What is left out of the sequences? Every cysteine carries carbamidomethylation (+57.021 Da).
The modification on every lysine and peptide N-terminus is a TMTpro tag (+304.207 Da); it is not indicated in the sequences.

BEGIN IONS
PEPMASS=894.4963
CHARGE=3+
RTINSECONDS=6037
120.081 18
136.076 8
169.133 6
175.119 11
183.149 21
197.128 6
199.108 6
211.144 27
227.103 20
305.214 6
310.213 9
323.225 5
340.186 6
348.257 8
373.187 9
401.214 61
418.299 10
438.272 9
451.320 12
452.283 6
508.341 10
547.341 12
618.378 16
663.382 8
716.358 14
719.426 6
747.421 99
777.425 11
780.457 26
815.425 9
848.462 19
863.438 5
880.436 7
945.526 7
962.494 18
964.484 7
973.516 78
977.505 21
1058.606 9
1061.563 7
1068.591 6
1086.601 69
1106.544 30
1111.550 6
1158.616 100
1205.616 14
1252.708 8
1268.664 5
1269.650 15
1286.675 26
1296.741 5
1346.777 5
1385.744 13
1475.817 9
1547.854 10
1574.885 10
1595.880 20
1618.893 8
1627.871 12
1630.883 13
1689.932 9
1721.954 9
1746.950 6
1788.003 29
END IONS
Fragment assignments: y1 at 175.119, y3 at 401.214, y6 at 716.358, y7 at 815.425, y8 at 962.494, y9 at 1061.563, y10 at 1158.616, y11 at 1286.675, y12 at 1385.744, y14 at 1595.880, b1 at 418.299, b2 at 547.341, b3 at 618.378, b4 at 747.421, b6 at 973.516, b7 at 1086.601, b9 at 1296.741, y11-H2O at 1268.664, y11-NH3 at 1269.650, b7-H2O at 1068.591, a4 at 719.426, a6 at 945.526, a7 at 1058.606, internal-PV-CO at 169.133, internal-LP-CO at 183.149, internal-PV at 197.128, internal-EP-CO at 199.108, internal-LP at 211.144, internal-EP at 227.103, internal-PLV at 310.213, internal-PEL at 340.186, internal-PLVQ at 438.272, immonium F at 120.081, tag ion at 305.214
Proposed sequence: LEAEPELPLVQPVFVTVDPER - very strong, 99%
PTMs: only the fixed ones
Calculated mass: 2680.4648 Da
Error: +0.8 ppm
Order not fixed by the main ion series: P5-E6, P8-L9, T16-D18, P19-E20

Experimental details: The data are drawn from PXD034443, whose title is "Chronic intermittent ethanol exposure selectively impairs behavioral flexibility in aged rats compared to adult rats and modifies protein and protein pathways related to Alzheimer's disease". Sample species: Rattus norvegicus. Sample details: material: hippocampus; time: aged (70 weeks old at start); tmt mix: ethanol gavage and water gavage rats; fraction: 21. The proteins had been digested by trypsin. Acquisition was done on Q Exactive HF.